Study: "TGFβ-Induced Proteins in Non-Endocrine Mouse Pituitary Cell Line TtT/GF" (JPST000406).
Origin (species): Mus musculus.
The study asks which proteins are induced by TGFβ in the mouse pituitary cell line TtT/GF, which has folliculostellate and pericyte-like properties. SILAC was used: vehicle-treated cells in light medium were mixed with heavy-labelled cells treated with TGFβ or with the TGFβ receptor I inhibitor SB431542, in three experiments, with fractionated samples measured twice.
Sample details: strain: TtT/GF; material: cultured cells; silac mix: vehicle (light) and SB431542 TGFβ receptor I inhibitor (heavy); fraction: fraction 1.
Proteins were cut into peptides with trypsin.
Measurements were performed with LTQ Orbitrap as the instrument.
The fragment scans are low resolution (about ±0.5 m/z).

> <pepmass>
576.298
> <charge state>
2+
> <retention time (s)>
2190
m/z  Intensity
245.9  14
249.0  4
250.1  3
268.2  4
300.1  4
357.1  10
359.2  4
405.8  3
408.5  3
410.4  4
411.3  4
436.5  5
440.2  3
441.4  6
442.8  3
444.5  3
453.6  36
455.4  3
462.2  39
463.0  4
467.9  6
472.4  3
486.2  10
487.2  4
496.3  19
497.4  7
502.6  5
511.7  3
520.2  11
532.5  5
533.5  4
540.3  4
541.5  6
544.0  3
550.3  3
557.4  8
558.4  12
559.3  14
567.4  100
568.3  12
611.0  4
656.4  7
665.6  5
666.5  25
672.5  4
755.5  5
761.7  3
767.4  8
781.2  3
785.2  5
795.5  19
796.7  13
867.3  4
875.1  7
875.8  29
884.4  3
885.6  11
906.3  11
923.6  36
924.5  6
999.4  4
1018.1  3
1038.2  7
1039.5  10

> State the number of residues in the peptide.
The peptide has 10 residues.

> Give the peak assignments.
y2 (268.2) | y4 (496.3) | y6 (666.5) | y7 (795.5) | y8 (923.6) | y8++ (462.2) | y9++ (520.2) | b3 (357.1) | b4 (486.2) | b6 (656.4) | b8 (884.4) | y5-NH3 (550.3) | b7-H2O (767.4) | b4 isotope (487.2) | y4 isotope (497.4) | y8 isotope (924.5)

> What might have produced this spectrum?
LDQEVAEVDK[+6.0201]
Probability: 0.99

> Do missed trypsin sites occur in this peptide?
Missed cleavages: none.

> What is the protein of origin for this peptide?
Tumor susceptibility gene 101 protein (Tsg101, Q61187), residues 278 to 287.

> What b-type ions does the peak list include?
b3, b4, b6 and b8.